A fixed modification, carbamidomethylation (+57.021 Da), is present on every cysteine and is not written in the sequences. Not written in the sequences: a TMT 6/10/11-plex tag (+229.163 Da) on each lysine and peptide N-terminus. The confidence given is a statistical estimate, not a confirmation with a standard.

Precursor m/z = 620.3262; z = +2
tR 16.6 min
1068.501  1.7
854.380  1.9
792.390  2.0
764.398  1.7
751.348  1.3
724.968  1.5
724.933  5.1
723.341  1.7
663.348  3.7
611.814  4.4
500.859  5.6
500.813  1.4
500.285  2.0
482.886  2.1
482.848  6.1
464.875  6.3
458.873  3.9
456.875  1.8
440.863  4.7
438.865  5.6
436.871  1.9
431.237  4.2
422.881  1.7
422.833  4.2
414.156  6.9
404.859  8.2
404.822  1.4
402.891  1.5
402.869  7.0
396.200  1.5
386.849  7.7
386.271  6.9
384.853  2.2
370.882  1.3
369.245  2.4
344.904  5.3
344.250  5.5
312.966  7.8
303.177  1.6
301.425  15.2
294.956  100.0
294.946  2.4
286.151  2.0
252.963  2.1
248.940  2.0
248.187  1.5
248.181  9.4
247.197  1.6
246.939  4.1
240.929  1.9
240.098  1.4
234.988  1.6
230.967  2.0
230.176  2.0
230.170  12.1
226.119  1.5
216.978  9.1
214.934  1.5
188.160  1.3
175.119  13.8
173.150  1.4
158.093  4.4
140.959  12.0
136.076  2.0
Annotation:
175.119 y(1) +R
303.177 y(2) +Q
431.237 y(3) +Q
723.341 y(5) +YE
854.380 y(6) +M
386.271 b(1) +R
158.093 y(1)-NH3
286.151 y(2)-NH3
500.285 b(2)-NH3
663.348 b(3)-NH3
792.390 b(4)-NH3
611.814 prec-NH3^2+
136.076 imm(Y)
230.170 intact tag
Leading candidate: RMYEQQR (0.90)
Modifications: only the fixed ones; Elemental formula: C49[13C]4H87N16[15N]O15S; Monoisotopic mass: 1238.6393 Da; Precursor mass error: -1.2 ppm; Bonds covered: 5 of 6; From protein: Charged multivesicular body protein 5 (Chmp5, Q9D7S9); Organism: Mus musculus; Order not shown by the fragments: Y3-E4

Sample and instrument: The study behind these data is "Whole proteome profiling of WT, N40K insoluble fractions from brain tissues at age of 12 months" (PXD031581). Organism of origin: Mus musculus. Sample conditions: run type: fraction series; material: hippocampus; time: 12 months of age; extract: RIPA-insoluble fraction (8 M urea, 2% SDS); tmt mix: wild type and N40K transgenic; fraction: 36. Proteins were cut into peptides with trypsin. Fragmentation was carried out by HCD, with Q Exactive HF as the instrument.